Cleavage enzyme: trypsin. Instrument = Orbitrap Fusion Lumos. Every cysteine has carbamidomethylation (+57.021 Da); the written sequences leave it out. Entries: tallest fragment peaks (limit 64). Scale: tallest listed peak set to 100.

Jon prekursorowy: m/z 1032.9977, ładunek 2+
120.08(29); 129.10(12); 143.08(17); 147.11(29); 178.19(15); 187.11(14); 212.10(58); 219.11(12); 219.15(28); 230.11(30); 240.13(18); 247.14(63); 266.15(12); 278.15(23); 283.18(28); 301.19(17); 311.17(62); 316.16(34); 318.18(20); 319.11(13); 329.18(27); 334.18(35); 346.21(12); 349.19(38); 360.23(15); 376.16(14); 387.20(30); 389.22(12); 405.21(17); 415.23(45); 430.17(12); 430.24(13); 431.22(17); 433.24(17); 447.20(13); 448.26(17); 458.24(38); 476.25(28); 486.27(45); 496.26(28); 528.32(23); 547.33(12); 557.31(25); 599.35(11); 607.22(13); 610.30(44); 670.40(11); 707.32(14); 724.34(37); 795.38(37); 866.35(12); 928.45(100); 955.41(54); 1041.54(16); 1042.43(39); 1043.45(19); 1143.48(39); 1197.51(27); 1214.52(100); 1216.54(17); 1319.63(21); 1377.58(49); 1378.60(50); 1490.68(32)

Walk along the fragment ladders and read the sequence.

With m/z 1032.9977 and charge 2+, the precursor has a neutral mass of 2063.981 Da.

Here is the y series, read from the C-terminus and starting from water plus a proton (19.018):
y1 147.11: +128.09 = K
y2 278.15: +131.04 = M
y3 349.19: +71.04 = A
y4 496.26: +147.07 = F
y5 610.30: +114.04 = N
y6 724.34: +114.04 = N
y7 795.38: +71.04 = A
y8 955.41: +160.03 = C(+57.02)
y9 1042.43: +87.02 = S
y10 1143.48: +101.05 = T
y11 1214.52: +71.04 = A
y12 1377.58: +163.06 = Y
y13 1490.68: +113.10 = L/I
Spacing between the final y ion and MH+: 574.31 = an open gap

From the N-terminus, the b series, with one proton (1.007) as its origin:
b2 143.08: +142.07 = perhaps A + A
b3 230.11: +87.03 = S
b4 329.18: +99.07 = V
b5 476.25: +147.07 = F

From b 476.25, y 1490.68 and the neutral mass: 99.07 = V

Together the steps give [142.07]SVFVLYATSCANNFAMK, with each open stretch written as its mass. L stands for leucine or isoleucine, which have the same mass.

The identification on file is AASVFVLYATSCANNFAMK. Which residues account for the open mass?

142.07: AA, 142.074 by calculation
Its calculated mass is 2063.981 Da, and the precursor gives 2063.981.

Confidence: 99%
Peak assignments: [(147.11, "y1"), (278.15, "y2"), (349.19, "y3"), (496.26, "y4"), (610.30, "y5"), (724.34, "y6"), (795.38, "y7"), (955.41, "y8"), (1042.43, "y9"), (1143.48, "y10"), (1214.52, "y11"), (1377.58, "y12"), (1490.68, "y13"), (143.08, "b2"), (230.11, "b3"), (329.18, "b4"), (476.25, "b5"), (129.10, "y1-H2O"), (707.32, "y6-NH3"), (1197.51, "y11-NH3"), (212.10, "b3-H2O"), (311.17, "b4-H2O"), (458.24, "b5-H2O"), (557.31, "b6-H2O"), (301.19, "a4"), (448.26, "a5"), (187.11, "int(SV)"), (219.11, "int(FA)"), (219.15, "int(VF-CO)"), (247.14, "int(VF)"), (316.16, "int(SVF-H2O)"), (319.11, "int(SCA)"), (334.18, "int(SVF)"), (346.21, "int(VFV)"), (360.23, "int(FVL)"), (376.16, "int(NNF)"), (405.21, "int(ASVF)"), (433.24, "int(SVFV)"), (447.20, "int(ANNF)"), (120.08, "imm F")]